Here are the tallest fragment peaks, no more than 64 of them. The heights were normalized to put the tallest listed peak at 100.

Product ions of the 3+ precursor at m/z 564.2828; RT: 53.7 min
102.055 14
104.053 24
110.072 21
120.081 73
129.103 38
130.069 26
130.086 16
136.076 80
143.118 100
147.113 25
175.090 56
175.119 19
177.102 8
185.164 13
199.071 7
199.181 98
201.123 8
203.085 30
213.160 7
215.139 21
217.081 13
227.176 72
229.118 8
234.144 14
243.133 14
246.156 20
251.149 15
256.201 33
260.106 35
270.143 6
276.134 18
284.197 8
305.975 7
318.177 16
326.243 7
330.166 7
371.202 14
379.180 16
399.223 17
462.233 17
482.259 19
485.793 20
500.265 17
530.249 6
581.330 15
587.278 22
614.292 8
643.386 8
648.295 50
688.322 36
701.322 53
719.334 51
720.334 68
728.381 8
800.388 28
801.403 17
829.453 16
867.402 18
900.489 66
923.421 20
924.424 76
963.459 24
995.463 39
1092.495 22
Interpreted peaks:
147.113	y1 +K
234.144	y2 +S
371.202	y3 +H
614.292	y5 +NE
701.322	y6 +S
800.388	y7 +V
963.459	y8 +Y
1092.495	y9 +E
284.197	b2 +(+57.02)-IL
399.223	b3 +D
500.265	b4 +T
728.381	b6 +VE
129.103	y1-H2O
130.086	y1-NH3
177.102	y3-H2O^2
587.278	y10-H2O^2
482.259	b4-H2O
581.330	b5-H2O
720.334	b12-H2O^2
143.118	a1
256.201	a2
330.166	int(LDT)
102.055	E immonium
110.072	H immonium
136.076	Y immonium
Best candidate: (+57.02)-ILDTVEYVSNEHSK
Confidence: 70%
Alternatives: ILD(+57.02)TVEYVSNEHSK (prob. 5%); something unlisted (prob. 25%)
These differ only in where the modification sits.

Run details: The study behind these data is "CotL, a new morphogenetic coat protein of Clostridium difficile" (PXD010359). Biological source: Clostridioides difficile 630. Conditions of this sample: strain: 630; material: spores; extract: total spore proteins, urea 8 M. Digestion protease: trypsin. Note that the data were acquired on Q Exactive HF with HCD fragmentation.